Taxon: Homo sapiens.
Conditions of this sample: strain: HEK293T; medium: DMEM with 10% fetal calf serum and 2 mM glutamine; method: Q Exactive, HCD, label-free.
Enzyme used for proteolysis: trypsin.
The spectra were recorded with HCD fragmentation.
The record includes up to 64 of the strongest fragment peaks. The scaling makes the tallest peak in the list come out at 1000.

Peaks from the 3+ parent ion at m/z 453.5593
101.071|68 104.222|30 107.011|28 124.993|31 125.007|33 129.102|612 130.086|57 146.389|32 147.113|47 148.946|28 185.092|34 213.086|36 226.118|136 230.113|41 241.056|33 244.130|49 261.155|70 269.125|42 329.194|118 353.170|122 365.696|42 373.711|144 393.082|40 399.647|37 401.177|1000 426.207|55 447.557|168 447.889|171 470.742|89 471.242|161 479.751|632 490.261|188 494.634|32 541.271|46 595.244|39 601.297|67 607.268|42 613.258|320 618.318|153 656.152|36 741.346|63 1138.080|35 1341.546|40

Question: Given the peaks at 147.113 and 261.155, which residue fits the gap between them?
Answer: The gap comes to 114.042. The residue that fits is asparagine (N), residue mass 114.043.

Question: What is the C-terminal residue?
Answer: Lysine [K].

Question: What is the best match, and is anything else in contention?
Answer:
  ERDPDKQTQNK, probability 99%

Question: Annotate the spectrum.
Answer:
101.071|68 [imm(Q)] 104.222|30 [unknown] 107.011|28 [unknown] 124.993|31 [unknown] 125.007|33 [unknown] 129.102|612 [y1-18] 130.086|57 [y1-17] 146.389|32 [unknown] 147.113|47 [y1] 148.946|28 [unknown] 185.092|34 [internal DP-28] 213.086|36 [internal DP] 226.118|136 [unknown] 230.113|41 [internal QT] 241.056|33 [unknown] 244.130|49 [y2-17] 261.155|70 [y2] 269.125|42 [b2-17] 329.194|118 [unknown] 353.170|122 [unknown] 365.696|42 [unknown] 373.711|144 [y6^2+] 393.082|40 [unknown] 399.647|37 [unknown] 401.177|1000 [b3] 426.207|55 [b7-18^2+] 447.557|168 [precursor-18^3+] 447.889|171 [precursor-17^3+] 470.742|89 [y8-18^2+] 471.242|161 [y8-17^2+] 479.751|632 [y8^2+] 490.261|188 [y4] 494.634|32 [unknown] 541.271|46 [unknown] 595.244|39 [b5-18] 601.297|67 [y5-17] 607.268|42 [unknown] 613.258|320 [b5] 618.318|153 [y5] 656.152|36 [unknown] 741.346|63 [b6] 1138.080|35 [unknown] 1341.546|40 [unknown]

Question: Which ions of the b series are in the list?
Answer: b3, b5 and b6.